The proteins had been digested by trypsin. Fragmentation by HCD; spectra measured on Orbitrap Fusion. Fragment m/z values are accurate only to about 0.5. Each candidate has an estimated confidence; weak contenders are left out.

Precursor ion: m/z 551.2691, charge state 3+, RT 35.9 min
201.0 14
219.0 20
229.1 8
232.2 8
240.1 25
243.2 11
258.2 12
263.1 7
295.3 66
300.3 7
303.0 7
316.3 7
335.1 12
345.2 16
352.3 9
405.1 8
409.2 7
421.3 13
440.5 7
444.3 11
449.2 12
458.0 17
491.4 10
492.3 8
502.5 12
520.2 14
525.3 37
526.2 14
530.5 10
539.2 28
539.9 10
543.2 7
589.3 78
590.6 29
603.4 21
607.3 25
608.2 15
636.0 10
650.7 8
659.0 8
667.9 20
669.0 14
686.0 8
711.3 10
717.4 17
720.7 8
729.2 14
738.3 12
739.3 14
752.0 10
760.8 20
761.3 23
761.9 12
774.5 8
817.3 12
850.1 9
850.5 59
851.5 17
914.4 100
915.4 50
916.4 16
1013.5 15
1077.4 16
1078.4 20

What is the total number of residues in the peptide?
Peptide length = 14 residues.

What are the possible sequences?
MSVEKYPNNPM[Oxidation]LGR
Estimated probability: 99%

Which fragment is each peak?
914.4 y8 | 589.3 y5 | 295.3 y5^2+ | 915.4 y8 M+1 | 539.2 y9^2+ | 761.3 y13^2+ | 603.4 y10^2+ | 667.9 y11^2+ | 219.0 b2 | 458.0 y8^2+ | 717.4 y12^2+ | 345.2 y3 | 1077.4 y9 | 201.0 b2-H2O | 739.3 b13^2+ | 817.3 y7 | 738.3 b6 | 711.3 b12^2+ | 352.3 y6^2+ | 232.2 y2 | 659.0 y11-H2O^2+

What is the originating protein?
Long chain acyl-CoA synthetase 4 (LACS4, Q9T0A0), residues 53 to 66 (not unique: other genes encoding it, 3).

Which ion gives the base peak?
The ion y8 gives the peak at m/z 914.4; it corresponds to the last 8 residues (PNNPMLGR), charge 1+.